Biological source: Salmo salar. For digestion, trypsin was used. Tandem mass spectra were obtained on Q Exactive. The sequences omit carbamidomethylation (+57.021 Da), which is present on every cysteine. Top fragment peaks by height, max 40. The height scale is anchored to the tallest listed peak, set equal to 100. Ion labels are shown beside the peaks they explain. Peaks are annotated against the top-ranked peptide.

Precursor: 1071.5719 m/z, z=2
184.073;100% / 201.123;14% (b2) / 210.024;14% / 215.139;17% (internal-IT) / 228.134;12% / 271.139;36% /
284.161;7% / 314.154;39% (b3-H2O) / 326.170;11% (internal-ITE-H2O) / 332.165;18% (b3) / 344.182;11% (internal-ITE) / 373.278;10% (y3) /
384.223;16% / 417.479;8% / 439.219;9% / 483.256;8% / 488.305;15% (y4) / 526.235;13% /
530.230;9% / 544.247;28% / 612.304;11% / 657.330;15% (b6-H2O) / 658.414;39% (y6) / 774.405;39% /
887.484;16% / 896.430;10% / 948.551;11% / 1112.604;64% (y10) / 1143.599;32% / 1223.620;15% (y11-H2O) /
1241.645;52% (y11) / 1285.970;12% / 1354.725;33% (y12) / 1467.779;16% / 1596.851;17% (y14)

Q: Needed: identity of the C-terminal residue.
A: Lysine, K.

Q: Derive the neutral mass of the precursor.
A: The m/z less the proton mass (1.00728), all multiplied by 2, is 2141.129 Da.

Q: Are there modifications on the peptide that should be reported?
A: No, there is none to report.

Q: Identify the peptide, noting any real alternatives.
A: LSMITELLEGSFYGLDLLK
Certainty: 99%

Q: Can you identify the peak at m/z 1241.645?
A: The peak at m/z 1241.645 belongs to y11, i.e. the last 11 residues (EGSFYGLDLLK), charge 1+.

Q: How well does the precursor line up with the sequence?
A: Calculation gives m/z 1071.5738, hence an error of -1.7 ppm.